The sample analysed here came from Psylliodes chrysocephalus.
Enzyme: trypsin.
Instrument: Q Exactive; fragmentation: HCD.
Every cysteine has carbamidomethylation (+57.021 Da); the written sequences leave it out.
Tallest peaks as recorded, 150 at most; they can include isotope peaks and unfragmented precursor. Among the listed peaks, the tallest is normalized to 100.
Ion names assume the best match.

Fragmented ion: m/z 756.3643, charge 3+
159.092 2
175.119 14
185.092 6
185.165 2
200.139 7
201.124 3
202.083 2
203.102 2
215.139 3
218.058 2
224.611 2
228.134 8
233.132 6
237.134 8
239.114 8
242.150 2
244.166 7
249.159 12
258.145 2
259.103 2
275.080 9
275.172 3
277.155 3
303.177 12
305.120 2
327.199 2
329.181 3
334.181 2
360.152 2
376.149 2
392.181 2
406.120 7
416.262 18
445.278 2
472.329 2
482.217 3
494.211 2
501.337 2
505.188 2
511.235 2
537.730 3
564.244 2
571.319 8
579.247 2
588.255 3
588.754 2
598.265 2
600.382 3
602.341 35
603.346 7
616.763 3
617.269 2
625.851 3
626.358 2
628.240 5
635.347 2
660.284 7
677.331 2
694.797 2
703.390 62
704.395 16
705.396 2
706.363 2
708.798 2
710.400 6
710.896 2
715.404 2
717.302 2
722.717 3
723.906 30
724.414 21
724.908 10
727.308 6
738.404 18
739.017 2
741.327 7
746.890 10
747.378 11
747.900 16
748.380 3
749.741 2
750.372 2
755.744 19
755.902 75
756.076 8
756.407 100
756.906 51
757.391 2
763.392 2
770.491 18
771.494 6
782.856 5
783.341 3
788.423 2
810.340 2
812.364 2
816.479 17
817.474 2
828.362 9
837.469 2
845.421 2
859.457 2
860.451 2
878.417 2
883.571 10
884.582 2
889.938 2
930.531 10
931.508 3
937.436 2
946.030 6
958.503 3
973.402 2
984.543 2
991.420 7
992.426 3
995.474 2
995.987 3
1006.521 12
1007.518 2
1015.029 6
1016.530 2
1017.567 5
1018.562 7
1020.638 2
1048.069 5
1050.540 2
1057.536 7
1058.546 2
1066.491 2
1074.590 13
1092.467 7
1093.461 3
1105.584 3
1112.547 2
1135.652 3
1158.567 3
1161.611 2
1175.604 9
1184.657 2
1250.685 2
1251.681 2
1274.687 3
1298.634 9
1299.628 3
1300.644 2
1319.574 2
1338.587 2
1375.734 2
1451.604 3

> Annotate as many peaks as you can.
y1 = 175.119, y2 = 303.177, y3 = 416.262, y4 = 602.341, y5 = 703.390, y6 = 816.479, y7 = 930.531, y8 = 1017.567, y9 = 1074.590, y10 = 1175.604, b2 = 185.092, b5 = 598.265, b6 = 727.308, b7 = 828.362, b8 = 991.420, b9 = 1092.467, b13 = 1451.604, b14^2+ = 782.856, y9-NH3 = 1057.536, b7-H2O = 810.340, b8-H2O = 973.402, b9-H2O^2+ = 537.730, b10-H2O^2+ = 588.255, b11-H2O^2+ = 616.763, b12-H2O = 1319.574, b12-H2O^2+ = 660.284, b13-H2O^2+ = 717.302, p-H2O^3+ = 750.372, internal-NL-CO = 200.139, internal-SN = 202.083, internal-TT = 203.102, internal-LT = 215.139, internal-NL = 228.134, internal-LQ = 242.150, internal-GSN = 259.103, internal-NLT = 329.181, internal-TGSN = 360.152, internal-PEFH = 511.235, internal-PEFHET = 741.327, W immonium = 159.092, b10-H2O^2+ M+1 = 588.754, y4 M+1 = 603.346, b11-H2O^2+ M+1 = 617.269, y5 M+1 = 704.395, y5 M+2 = 705.396, b8 M+1 = 992.426, y9-NH3 M+1 = 1058.546, b9 M+1 = 1093.461

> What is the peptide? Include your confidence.
SPEFHETYTTGSNLTWLQR - confident, 99%

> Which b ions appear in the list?
b2, b5, b6, b7, b8, b9, b13 and b14.

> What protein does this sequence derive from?
Tensin (PSYICH_LOCUS6103, A0A9P0CUZ5), residues 803 to 821.

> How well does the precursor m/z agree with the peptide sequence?
Error +2.5 ppm vs. calculated m/z 756.3624.

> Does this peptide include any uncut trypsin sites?
None present.